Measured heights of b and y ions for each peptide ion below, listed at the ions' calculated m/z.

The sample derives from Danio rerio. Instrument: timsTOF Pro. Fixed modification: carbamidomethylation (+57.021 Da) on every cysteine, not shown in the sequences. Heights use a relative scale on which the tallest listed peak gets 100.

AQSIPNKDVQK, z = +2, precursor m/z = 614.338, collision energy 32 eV
```text
(200.103 25) b2
(275.171 19) y2
(287.135 100) b3
(374.240 27) y3
(400.219 25) b4
(489.267 19) y4
(617.362 20) y5
(731.405 12) y6
(828.457 20) y7
(854.437 5) b8
(941.541 16) y8
(953.505 7) b9
(1028.573 5) y9
(1081.564 10) b10
```

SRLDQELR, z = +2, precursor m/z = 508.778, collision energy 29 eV
```text
(244.140 62) b2
(288.203 22) y2
(357.224 32) b3
(417.246 21) y3
(472.251 73) b4
(545.304 64) y4
(600.310 45) b5
(660.331 98) y5
(729.353 96) b6
(773.415 100) y6
(842.437 68) b7
```

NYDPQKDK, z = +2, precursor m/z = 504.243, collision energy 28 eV
```text
(262.140 25) y2
(278.114 24) b2
(390.235 27) y3
(393.140 15) b3
(518.293 14) y4
(615.346 100) y5
(618.252 26) b5
(730.373 41) y6
(861.374 15) b7
(893.436 8) y7
```